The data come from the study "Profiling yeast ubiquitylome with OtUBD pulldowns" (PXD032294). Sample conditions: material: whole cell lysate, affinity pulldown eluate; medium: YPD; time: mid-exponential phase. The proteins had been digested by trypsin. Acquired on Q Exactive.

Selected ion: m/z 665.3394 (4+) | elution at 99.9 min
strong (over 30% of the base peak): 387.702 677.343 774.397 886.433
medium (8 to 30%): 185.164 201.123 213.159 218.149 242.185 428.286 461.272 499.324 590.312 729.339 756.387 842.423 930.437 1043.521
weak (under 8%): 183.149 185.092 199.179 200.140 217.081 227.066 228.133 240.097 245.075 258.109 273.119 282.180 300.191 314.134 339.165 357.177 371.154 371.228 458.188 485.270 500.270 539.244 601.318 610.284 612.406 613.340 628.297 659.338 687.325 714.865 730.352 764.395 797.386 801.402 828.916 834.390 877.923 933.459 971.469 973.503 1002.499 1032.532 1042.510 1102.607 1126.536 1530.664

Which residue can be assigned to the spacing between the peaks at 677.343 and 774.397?
gap=97.054; residue=proline (P); residue mass=97.053

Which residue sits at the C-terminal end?
Lysine, written K.

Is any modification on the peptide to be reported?
The answer is no.

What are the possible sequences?
LKEETEAELKEQVEDIPSEGSVAK
Match probability: 0.99

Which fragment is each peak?
774.397: y8
387.702: y8^2
677.343: y7
886.433: b15^2
1043.521: b9
590.312: y6
461.272: y5
242.185: b2
930.437: b8
218.149: y2
756.387: y8-H2O
201.123: y2-NH3
730.352: b6
714.865: b12^2
764.395: b13^2
801.402: b7
371.228: b3
1002.499: y10
200.140: y2-H2O
245.075: int(ED)
185.092: int(PS)
485.270: int(KEQV)
500.270: b4
828.916: b14^2
659.338: y7-H2O
228.133: int(QV)
227.066: int(ED-H2O)
371.154: int(PSEG)
240.097: int(EQ-H2O)
339.165: int(EQV-H2O)
258.109: int(EQ)
877.923: b15-NH3^2
314.134: int(PSE)
601.318: b5
458.188: int(PSEGS)
357.177: int(EQV)
300.191: y3-NH3
217.081: int(SE)

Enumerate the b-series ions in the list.
b2, b3, b4, b5, b6, b7, b8, b9, b12, b13, b14 and b15.